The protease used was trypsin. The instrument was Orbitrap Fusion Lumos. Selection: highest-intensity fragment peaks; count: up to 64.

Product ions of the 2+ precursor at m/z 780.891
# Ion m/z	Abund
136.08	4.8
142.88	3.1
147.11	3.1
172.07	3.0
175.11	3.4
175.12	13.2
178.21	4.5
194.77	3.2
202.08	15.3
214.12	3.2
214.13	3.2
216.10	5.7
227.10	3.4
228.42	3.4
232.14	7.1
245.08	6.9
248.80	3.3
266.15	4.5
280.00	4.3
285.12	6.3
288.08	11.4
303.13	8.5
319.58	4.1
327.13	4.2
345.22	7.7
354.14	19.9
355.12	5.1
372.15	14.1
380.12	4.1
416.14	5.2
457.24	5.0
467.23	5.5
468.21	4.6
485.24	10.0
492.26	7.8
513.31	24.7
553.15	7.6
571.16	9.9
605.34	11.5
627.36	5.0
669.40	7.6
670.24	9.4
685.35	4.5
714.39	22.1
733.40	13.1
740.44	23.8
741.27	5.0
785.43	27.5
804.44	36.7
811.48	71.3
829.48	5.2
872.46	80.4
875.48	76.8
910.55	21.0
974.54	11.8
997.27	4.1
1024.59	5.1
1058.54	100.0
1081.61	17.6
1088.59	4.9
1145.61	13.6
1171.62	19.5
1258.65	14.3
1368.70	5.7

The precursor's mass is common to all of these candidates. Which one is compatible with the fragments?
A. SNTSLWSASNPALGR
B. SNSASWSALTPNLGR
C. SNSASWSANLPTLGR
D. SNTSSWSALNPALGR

Option A. The counts of b and y ions that match are 13 for A, 4 for B, 4 for C and 11 for D.

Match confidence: near certain
Fragment annotation:
175.12,y1+
202.08,b2+
214.13,y2-H2O+
216.10,NT internal
232.14,y2+
285.12,b3-H2O+
303.13,b3+
345.22,y3+
372.15,b4-H2O+
485.24,b5-H2O+
513.31,y5+
627.36,y6+
714.39,y7+
785.43,y8+
872.46,y9+
1058.54,y10+
1171.62,y11+
1258.65,y12+
Probably mixed in: GDDEGNVAAQLM(+15.99)GIR (2+), giving b3+ 288.08, y4+ 492.26, y5+ 605.34, y6+ 733.40, y7+ 804.44, y8+ 875.48, y9+ 974.54, y10+ 1088.59, y11+ 1145.61